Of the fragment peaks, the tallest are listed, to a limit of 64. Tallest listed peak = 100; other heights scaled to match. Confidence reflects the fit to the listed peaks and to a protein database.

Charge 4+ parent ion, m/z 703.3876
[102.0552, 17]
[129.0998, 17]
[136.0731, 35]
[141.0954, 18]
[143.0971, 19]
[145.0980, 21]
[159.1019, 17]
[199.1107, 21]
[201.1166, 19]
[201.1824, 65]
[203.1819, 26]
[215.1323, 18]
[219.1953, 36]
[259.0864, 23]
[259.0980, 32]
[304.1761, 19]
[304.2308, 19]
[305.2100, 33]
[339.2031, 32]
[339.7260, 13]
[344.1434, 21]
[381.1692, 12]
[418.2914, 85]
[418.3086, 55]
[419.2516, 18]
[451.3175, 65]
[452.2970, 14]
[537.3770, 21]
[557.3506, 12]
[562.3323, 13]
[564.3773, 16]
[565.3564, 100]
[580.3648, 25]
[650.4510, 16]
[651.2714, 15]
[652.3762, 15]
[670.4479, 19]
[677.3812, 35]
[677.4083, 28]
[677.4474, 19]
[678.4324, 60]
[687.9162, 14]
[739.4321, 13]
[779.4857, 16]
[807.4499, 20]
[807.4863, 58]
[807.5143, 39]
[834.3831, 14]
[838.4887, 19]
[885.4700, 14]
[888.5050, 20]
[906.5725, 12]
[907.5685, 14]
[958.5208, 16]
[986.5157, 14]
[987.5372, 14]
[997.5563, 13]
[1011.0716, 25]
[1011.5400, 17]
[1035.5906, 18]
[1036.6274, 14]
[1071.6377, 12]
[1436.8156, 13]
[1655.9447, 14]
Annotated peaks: 102.06 = imm E | 305.21 = intact tag | 339.20 = y3(2+) | 418.29 = b1 | 451.32 = y1 | 537.38 = a2 | 565.36 = b2 | 580.36 = y2 | 650.45 = a3 | 677.41 = y3 | 678.43 = b3 | 687.92 = y9(2+) | 807.49 = b4 | 888.51 = y13(2+) | 906.57 = b5 | 1011.07 = b15(2+) | 1035.59 = b6
Match: [iTRAQ8plex]-LFLEVETGQDFRPIALPEK[iTRAQ8plex]
Est. probability: 99%
PTMs: an iTRAQ 8-plex tag on the N-terminus and an iTRAQ 8-plex tag on K19
Molecular formula: C116[13C]14H208N30[15N]2O36
Mass error: -22.3 ppm
Share of listed intensity explained: 40%
Cleavages seen: 11 of 18
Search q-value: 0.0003

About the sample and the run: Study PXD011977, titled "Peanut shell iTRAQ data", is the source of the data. This sample is of Arachis hypogaea origin. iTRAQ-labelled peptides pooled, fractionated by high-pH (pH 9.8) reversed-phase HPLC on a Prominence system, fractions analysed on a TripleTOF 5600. The sample: run type: fraction series; material: shell; extract: high-pH reversed-phase peptide fraction; itraq channels: mixed treatment conditions. Proteolysis was carried out with trypsin. Run on TripleTOF 5600.